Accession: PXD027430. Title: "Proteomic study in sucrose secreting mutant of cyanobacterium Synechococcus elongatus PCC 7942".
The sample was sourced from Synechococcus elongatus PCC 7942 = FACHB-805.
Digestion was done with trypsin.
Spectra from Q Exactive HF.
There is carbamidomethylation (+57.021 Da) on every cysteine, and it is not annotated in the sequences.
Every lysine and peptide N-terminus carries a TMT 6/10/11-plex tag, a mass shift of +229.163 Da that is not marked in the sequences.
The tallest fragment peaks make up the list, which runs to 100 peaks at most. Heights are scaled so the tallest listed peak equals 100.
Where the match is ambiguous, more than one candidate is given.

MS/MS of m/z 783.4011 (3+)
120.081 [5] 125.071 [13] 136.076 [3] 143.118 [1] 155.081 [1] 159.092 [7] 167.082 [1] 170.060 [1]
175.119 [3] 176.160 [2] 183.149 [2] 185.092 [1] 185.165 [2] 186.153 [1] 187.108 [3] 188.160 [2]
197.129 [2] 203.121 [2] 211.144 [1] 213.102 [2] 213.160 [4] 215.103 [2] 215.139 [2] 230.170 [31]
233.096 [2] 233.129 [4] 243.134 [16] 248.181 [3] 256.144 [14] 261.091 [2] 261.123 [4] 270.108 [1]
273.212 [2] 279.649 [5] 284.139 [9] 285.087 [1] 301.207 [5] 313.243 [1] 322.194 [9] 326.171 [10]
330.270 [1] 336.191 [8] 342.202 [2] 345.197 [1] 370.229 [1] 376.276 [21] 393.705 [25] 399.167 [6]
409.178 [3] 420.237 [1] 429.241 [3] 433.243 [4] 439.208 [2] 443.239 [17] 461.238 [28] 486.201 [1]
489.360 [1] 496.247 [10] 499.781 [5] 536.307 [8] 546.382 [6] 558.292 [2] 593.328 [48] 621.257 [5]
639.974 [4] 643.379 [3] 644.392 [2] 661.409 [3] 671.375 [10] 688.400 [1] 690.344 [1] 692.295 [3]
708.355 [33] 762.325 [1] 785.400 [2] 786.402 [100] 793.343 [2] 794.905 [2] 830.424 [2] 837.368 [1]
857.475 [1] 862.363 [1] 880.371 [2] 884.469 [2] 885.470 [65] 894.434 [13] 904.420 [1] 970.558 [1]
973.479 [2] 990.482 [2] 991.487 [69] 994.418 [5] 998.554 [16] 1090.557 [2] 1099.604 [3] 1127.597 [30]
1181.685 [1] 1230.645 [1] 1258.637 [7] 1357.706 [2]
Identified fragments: 786.402: b5, 991.487: y6, 885.470: b6, 593.328: y3, 708.355: y4, 230.170: intact tag, 1127.597: b8, 461.238: b2, 376.276: y1, 243.134: int. LE, 998.554: b7, 256.144: int. PW-CO, 894.434: y5, 496.247: y6++, 671.375: b4, 326.171: int. PLD, 284.139: int. PW, 536.307: y2, 159.092: imm. W, 1258.637: b9, 399.167: int. PWD, 301.207: b1, 213.160: int. VL, 433.243: a2, 187.108: int. DV-CO, 1099.604: a8, 643.379: a4, 215.139: int. LE-CO, 558.292: b3, 1090.557: y7, 439.208: y5-NH3++, 973.479: y6-H2O, 185.165: int. VL-CO, 273.212: a1, 233.096: int. EM-CO, 215.103: int. DV, 342.202: int. VLE, 261.091: int. EM, 183.149: int. PL-CO, 197.129: int. VP, 1357.706: b10, 486.201: int. CPLD, 1230.645: a9, 857.475: a6, 690.344: y4-H2O, 211.144: int. PL, 970.558: a7
Best candidate: ACPLDVLEMVPWDGCK
Reliability: firm, 99%
Chemical formula: C98[13C]8H168N22[15N]2O29S3
Calculated monoisotopic mass: 2347.1780 Da
Share of listed intensity explained: 77%
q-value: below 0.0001
Taxon: Synechococcus elongatus
Residues whose order the peaks leave open: none